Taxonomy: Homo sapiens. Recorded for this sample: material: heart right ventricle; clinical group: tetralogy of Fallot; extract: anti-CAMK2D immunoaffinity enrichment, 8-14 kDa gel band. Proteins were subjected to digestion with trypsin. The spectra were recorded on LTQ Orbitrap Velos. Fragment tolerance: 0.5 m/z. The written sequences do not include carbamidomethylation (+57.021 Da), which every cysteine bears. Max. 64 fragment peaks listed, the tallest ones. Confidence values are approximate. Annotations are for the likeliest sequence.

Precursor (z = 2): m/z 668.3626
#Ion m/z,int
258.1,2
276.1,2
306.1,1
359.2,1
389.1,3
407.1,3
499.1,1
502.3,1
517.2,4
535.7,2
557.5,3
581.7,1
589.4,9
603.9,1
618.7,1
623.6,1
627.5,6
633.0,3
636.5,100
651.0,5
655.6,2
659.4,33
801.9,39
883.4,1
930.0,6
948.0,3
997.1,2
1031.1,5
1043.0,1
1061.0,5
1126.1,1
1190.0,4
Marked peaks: y7 = 801.9, y9 +TK = 1031.1, y10(2+) +M[+15.9949] = 589.4, b9 = 948.0, b10 +I = 1061.0, b11 +E = 1190.0, b10-18 = 1043.0, parent-18(2+) = 659.4
Match: ASM[+15.9949]TKPTTIIEK
P(correct): 99%
Elemental formula: C57H102N14O20S
Calculated mass: 1334.7116 Da
Share of listed intensity explained: 39%
Cleavages seen: 6 of 11
Protein match: Fatty acid-binding protein, heart (FABP3, P05413)
Protein's organism: Homo sapiens
Neutral mass: 1334.711 Da
Order not shown by the fragments: A1-S2, T4-K5, P6-I9